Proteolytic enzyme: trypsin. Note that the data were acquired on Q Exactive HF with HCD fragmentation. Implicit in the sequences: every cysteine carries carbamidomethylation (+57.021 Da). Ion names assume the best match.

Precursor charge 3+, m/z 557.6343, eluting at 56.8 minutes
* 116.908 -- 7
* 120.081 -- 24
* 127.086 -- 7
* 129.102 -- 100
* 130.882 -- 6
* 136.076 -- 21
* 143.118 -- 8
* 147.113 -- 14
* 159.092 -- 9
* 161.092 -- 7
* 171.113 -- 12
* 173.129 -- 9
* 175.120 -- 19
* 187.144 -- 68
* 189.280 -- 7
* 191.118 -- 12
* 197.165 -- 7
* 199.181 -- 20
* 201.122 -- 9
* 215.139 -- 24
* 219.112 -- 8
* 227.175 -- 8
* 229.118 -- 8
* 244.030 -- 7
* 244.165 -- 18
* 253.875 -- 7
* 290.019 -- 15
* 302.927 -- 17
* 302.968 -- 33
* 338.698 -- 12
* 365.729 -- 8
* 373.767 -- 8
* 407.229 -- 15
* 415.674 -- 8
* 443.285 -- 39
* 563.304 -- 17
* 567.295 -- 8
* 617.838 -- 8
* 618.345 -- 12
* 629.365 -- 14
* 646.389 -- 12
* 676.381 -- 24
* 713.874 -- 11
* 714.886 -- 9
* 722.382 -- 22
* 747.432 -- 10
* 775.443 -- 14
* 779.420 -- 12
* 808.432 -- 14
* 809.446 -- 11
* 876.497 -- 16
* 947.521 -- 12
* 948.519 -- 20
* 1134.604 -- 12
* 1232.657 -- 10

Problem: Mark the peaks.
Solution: y1+ +R = 175.120, y4+ +EMK = 563.304, y5+ +L = 676.381, y5++ = 338.698, y6+ +V = 775.443, y7+ +T = 876.497, y10+ +QDL = 1232.657, y12++ +PN = 722.382, y14++ +GG = 779.420, b2+ +LG = 171.113, b6+ = 567.295, y12-NH3++ = 713.874, a2+ = 143.118

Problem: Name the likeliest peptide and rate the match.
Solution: LGGPNQDLTVLEMKR
Posterior probability: 99%

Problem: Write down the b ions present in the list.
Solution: b2 and b6.

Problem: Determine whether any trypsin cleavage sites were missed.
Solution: 1 (after K14).

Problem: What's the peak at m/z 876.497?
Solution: Ion: y7+. m/z: 876.497. Corresponds to the last 7 residues (TVLEMKR), charge 1+.